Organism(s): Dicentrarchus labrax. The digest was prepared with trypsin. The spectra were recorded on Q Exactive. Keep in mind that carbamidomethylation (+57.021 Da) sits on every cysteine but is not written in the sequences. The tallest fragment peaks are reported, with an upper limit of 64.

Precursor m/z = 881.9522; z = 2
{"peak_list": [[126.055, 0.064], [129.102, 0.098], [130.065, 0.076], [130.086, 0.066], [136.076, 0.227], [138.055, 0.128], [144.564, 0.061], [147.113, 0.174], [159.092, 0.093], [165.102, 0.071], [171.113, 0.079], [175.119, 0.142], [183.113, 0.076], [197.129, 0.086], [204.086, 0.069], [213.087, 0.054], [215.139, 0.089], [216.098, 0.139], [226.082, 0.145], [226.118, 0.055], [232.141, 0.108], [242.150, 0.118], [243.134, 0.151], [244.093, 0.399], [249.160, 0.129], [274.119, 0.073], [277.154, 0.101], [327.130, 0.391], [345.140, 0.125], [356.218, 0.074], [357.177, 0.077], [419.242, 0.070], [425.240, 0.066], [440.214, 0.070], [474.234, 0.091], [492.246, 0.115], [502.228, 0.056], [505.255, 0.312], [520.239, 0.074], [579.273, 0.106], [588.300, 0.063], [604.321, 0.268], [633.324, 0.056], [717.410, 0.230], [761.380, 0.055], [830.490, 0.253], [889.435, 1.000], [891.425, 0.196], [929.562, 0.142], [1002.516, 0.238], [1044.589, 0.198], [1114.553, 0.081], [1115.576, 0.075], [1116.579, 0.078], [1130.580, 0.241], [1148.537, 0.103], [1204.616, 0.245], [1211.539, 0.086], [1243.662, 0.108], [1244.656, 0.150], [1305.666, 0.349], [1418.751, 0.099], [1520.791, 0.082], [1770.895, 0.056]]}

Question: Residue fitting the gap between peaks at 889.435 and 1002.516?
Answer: Delta = 113.081; match: leucine or isoleucine (L/I) (residue mass 113.084).

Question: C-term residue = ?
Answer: R = arginine.

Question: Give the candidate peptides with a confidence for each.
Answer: LGAN[+0.9840]YLQIPVNCPFR [high]

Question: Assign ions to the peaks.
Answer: 175.119 (y1 +R), 419.242 (y3 +PF), 579.273 (y4 +C), 889.435 (y7 +PVN), 1002.516 (y8 +I), 1130.580 (y9 +Q), 1243.662 (y10 +L), 171.113 (b2 +LG), 242.150 (b3 +A), 357.177 (b4 +N[+0.9840]), 520.239 (b5 +Y), 633.324 (b6 +L), 761.380 (b7 +Q), 502.228 (b5-H2O), 492.246 (a5), 136.076 (Imm-Y), 1244.656 (y10 iso1)
Probable second peptide in the scan: NETLTCDVLLVCIGR (2+), giving 232.141 (y2), 244.093 (b2), 345.140 (b3), 505.255 (y4), 604.321 (y5), 717.410 (y6), 830.490 (y7), 929.562 (y8), 1044.589 (y9), 1204.616 (y10), 1305.666 (y11), 1418.751 (y12)